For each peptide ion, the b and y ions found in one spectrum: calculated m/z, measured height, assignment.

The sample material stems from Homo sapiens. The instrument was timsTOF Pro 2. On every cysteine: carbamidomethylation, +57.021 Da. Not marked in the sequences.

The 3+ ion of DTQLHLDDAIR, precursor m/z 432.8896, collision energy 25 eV
217.0819	28	b2
288.2030	36	y2
345.1405	8	b3
359.2401	19	y3
412.2009	37	b7++
420.2221	51	y7++
458.2245	13	b4
474.2671	30	y4
476.7642	37	y8++
540.7935	50	y9++
589.2940	100	y5
591.3173	28	y10++
595.2834	12	b5
702.3781	96	y6
708.3675	10	b6
823.3945	17	b7
839.4370	43	y7
938.4214	22	b8
952.5211	12	y8
1009.4585	16	b9

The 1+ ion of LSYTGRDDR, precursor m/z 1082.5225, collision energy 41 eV
364.1867	90	b3
405.1729	78	y3
522.2559	54	b5
561.2739	48	y4
719.3431	55	y6
793.3839	91	b7
882.4064	78	y7
908.4108	100	b8
969.4385	44	y8

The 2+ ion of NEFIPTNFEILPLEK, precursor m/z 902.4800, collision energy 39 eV
244.0928	26	b2
389.2395	30	y3
391.1612	100	b3
486.2922	28	y4
504.2453	43	b4
599.3763	25	y5
702.3457	6	b6
712.4603	18	y6
841.5029	27	y7
963.4570	23	b8
988.5714	12	y8
1102.6143	11	y9
1205.5837	12	b10
1300.7147	24	y11

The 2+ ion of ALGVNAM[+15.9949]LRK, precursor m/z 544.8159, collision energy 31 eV
242.1499	16	b3
303.2139	11	y2
341.2183	12	b4
416.2980	19	y3
455.2613	13	b5
526.2984	2	b6
563.3334	20	y4
634.3705	28	y5
748.4134	100	y6
847.4818	10	y7
904.5033	78	y8
942.5189	10	b9
1017.5873	11	y9

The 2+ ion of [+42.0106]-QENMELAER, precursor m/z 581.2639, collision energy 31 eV
300.1190	49	b2
375.1987	37	y3
414.1619	44	b3
488.2827	100	y4
674.2450	47	b5
787.3291	50	b6
862.4088	78	y7

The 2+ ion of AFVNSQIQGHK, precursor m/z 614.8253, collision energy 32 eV
219.1128	22	b2
318.1812	46	b3
341.1932	100	y3
432.2242	39	b4
469.2518	81	y4
519.2562	54	b5
582.3358	94	y5
647.3148	10	b6
710.3944	35	y6
760.3988	36	b7
797.4265	30	y7
911.4694	50	y8
1010.5378	48	y9
1082.5377	35	b10

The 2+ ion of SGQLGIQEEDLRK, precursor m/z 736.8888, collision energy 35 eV
273.1194	70	b3
386.2034	54	b4
416.2980	52	y3
443.2249	100	b5
531.3250	67	y4
556.3090	74	b6
660.3675	28	y5
684.3675	12	b7
789.4101	48	y6
813.4101	36	b8
917.4687	98	y7
942.4527	52	b9
1030.5527	47	y8
1057.4796	53	b10
1087.5742	68	y9
1200.6583	43	y10

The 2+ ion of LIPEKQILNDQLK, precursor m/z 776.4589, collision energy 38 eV
260.1969	45	y2
324.2282	100	b3
388.2554	79	y3
617.3253	14	y5
709.4243	58	b6
730.4094	57	y6
822.5084	68	b7
843.4935	73	y7
935.5924	62	b8
971.5520	71	y8
1049.6354	13	b9
1099.6470	13	y9
1164.6624	30	b10
1228.6896	31	y10
1325.7423	81	y11
1405.8049	51	b12

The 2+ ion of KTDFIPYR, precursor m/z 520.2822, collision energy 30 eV
435.2350	28	y3
548.3191	26	y4
605.3293	25	b5
695.3875	29	y5
810.4145	36	y6
865.4454	21	b7
911.4622	100	y7

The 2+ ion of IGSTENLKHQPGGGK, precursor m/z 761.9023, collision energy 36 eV
318.1772	57	y4
415.2299	47	y5
543.2885	40	y6
680.3475	100	y7
715.3621	43	b7
808.4424	91	y8
843.4570	61	b8
921.5265	55	y9
980.5160	58	b9
1035.5695	65	y10
1108.5746	48	b10
1319.6703	50	b13